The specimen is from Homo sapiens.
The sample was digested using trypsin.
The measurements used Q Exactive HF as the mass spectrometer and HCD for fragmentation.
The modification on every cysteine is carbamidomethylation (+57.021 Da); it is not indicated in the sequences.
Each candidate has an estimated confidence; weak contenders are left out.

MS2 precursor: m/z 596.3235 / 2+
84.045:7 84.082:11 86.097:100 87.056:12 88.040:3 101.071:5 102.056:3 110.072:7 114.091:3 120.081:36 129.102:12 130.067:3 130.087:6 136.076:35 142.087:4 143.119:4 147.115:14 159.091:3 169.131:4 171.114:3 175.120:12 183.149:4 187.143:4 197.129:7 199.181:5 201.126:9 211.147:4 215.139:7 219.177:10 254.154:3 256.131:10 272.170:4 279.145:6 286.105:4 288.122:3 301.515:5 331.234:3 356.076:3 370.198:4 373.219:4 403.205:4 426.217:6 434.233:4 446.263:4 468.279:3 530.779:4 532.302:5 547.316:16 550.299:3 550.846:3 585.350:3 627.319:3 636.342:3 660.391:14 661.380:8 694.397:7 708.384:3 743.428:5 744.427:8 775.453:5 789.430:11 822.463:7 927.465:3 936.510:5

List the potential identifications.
{"(fo)-LNFELTDALK": "fairly confident, 90%"}

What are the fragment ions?
- 86.097: imm. L/I
- 120.081: imm. F
- 547.316: y5
- 147.115: y1
- 660.391: y6
- 129.102: y1-H2O
- 87.056: imm. N
- 84.082: imm. K-NH3
- 789.430: y7
- 256.131: b2
- 84.045: imm. E-H2O
- 215.139: internal LT
- 197.129: internal LT-H2O
- 130.087: y1-NH3
- 936.510: y8
- 142.087: b1
- 403.205: b3
- 446.263: y4
- 102.056: imm. E
- 331.234: y3
- 627.319: b5-H2O
- 88.040: imm. D
- 288.122: internal TDA
- 114.091: a1

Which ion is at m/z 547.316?
m/z 547.316 corresponds to y5, i.e. the last 5 residues (TDALK), charge 1+.

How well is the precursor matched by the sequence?
From the calculated m/z, 596.3164, an error of +11.9 ppm follows.

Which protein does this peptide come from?
Carnitine O-palmitoyltransferase 2, mitochondrial (CPT2, P23786), residues 415 to 424.

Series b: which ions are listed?
b1, b2 and b3.